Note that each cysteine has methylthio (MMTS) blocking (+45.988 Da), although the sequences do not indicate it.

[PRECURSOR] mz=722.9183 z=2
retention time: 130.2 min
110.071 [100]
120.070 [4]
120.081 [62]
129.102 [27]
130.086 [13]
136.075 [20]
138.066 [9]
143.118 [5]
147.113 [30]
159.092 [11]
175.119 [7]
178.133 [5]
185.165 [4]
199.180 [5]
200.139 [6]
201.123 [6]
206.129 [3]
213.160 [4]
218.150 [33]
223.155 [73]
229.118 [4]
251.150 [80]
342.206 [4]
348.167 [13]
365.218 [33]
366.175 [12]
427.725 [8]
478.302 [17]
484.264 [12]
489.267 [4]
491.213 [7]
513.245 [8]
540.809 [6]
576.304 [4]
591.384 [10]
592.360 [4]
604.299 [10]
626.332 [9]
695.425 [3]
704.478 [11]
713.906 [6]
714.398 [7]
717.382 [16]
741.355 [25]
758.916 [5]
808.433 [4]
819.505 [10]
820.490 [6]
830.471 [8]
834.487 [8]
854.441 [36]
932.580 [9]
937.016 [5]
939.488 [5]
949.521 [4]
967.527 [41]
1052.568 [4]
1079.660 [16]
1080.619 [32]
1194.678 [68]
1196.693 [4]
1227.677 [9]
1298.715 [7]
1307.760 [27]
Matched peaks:
147.113: y1 +K
218.150: y2 +A
365.218: y3 +F
478.302: y4 +L
591.384: y5 +L
704.478: y6 +I
819.505: y7 +D
932.580: y8 +L
1079.660: y9 +F
1194.678: y10 +D
1307.760: y11 +L
251.150: b2 +HL
366.175: b3 +D
513.245: b4 +F
626.332: b5 +L
741.355: b6 +D
854.441: b7 +I
427.725: b7++
967.527: b8 +L
484.264: b8++
1080.619: b9 +L
540.809: b9++
1227.677: b10 +F
1298.715: b11 +A
129.102: y1-H2O
130.086: y1-NH3
200.139: y2-H2O
201.123: y2-NH3
348.167: b3-H2O
949.521: b8-H2O
223.155: a2
713.906: precursor-H2O++
714.398: precursor-NH3++
229.118: internal-LD
489.267: internal-LDFL
491.213: internal-DFLD
110.071: immonium H
120.081: immonium F
Peptide: HLDFLDILLFAK - 99%
PTMs: none
Calculated monoisotopic mass: 1443.8126 Da
Backbone bonds with an ion: 11 of 11
Precursor neutral mass: 1443.822 Da
Order not shown by the fragments: none

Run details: The sample material stems from Rattus norvegicus. Recorded for this sample: strain: BXH6 recombinant inbred; material: liver; genotype: wild type. Proteolysis: trypsin. Mass spectrometer Orbitrap Exploris 480, fragmentation HCD.